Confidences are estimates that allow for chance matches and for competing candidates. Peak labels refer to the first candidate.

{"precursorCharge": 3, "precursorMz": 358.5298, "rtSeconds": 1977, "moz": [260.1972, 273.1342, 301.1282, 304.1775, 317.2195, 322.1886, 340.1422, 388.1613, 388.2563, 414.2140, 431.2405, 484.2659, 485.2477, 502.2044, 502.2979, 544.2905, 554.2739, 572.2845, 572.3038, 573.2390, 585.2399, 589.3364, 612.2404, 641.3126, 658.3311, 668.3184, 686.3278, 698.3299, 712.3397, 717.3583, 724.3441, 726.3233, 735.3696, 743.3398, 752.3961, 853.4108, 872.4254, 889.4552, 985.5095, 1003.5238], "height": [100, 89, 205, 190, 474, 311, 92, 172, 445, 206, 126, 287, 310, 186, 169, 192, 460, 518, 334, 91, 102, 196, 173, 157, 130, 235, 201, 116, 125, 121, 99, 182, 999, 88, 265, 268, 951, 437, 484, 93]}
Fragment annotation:
| m/z | ion |
|---|---|
| 735.3696 | y7-17 |
| 872.4254 | y8-17 |
| 572.2845 | b5 |
| 985.5095 | y9-17 |
| 317.2195 | y3 |
| 554.2739 | b5-18 |
| 388.2563 | y4 |
| 889.4552 | y8 |
| 572.3038 | y6-17 |
| 322.1886 | b3 |
| 485.2477 | b4 |
| 752.3961 | y7 |
| 668.3184 | b6-18 |
| 414.2140 | internal IHY |
| 301.1282 | internal HY |
| 686.3278 | b6 |
| 589.3364 | y6 |
| 544.2905 | a5 |
| 304.1775 | b3-18 |
| 502.2044 | internal HYSN |
| 388.1613 | internal HYS |
| 502.2979 | y5 |
| 658.3311 | a6 |
| 260.1972 | y2 |
| 273.1342 | internal HY-28 |
Plausible peptides:
1. AIHYSNAGLK, 0.98
Mods: none
Monoisotopic mass: 1072.5665 Da
Error: +1.0 ppm
Intensity explained: 80%
Backbone bonds with an ion: 7 of 9
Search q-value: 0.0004
Order not shown by the fragments: A1-I2, L9-K10

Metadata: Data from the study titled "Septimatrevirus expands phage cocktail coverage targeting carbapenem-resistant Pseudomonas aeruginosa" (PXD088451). The digestion used trypsin. The instrument was timsTOF HT.